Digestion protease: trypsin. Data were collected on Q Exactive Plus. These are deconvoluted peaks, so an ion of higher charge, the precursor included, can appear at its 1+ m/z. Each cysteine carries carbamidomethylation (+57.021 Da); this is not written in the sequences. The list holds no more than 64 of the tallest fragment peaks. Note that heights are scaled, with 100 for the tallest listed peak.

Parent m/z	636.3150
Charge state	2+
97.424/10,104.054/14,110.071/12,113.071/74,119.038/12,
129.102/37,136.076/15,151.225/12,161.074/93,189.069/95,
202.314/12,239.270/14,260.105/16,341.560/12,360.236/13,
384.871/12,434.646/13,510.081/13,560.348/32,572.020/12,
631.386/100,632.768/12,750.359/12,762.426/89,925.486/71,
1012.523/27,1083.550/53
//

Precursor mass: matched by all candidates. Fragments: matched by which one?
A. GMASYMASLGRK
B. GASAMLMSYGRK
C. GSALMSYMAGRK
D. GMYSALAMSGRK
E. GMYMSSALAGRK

Candidate A.

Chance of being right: 0.99
Ion assignments: imm. M = 104.054, y1-H2O = 129.102, imm. Y = 136.076, a2 = 161.074, b2 = 189.069, b3 = 260.105, y3 = 360.236, y5 = 560.348, y6 = 631.386, y7 = 762.426, y8 = 925.486, y9 = 1012.523, y10 = 1083.550